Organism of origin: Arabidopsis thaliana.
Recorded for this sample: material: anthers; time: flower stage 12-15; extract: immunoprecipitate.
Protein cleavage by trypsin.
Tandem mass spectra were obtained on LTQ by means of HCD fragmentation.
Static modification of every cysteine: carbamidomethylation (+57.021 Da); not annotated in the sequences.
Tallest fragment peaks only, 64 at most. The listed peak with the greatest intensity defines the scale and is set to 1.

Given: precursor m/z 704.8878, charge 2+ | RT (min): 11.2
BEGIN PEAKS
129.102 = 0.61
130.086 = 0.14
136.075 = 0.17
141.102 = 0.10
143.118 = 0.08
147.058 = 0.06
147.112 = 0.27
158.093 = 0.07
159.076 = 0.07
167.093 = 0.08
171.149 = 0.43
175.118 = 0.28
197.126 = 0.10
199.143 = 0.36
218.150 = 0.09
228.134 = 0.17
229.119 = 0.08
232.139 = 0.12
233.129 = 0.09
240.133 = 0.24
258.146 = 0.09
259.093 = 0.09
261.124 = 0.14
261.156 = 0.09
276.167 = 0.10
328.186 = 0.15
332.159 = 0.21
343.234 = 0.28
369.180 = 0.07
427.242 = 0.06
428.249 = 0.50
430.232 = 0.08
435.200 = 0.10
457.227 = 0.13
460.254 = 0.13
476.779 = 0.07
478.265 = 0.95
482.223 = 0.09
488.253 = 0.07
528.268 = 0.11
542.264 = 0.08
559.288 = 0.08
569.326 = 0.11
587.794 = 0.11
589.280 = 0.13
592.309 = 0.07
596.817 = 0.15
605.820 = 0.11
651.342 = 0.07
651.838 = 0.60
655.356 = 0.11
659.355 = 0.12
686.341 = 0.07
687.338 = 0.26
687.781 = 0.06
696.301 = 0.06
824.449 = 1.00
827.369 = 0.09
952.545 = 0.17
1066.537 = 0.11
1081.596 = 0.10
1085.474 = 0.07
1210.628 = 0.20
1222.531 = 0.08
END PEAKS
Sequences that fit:
1. VVEEKPASPEPVK (99%)
Mods: none
Precursor error: +0.1 ppm
Explained intensity: 41%
Observed mass: 1407.761 Da
Peaks accounted for:
147.112,y1 +K
343.234,y3 +PV
569.326,y5 +PE
824.449,y8 +PAS
952.545,y9 +K
476.779,y9++
1081.596,y10 +E
1210.628,y11 +E
605.820,y11++
655.356,y12++ +V
199.143,b2 +VV
328.186,b3 +E
457.227,b4 +E
1066.537,b10
129.102,y1-H2O
130.086,y1-NH3
596.817,y11-H2O++
171.149,a2
482.223,int. PASPE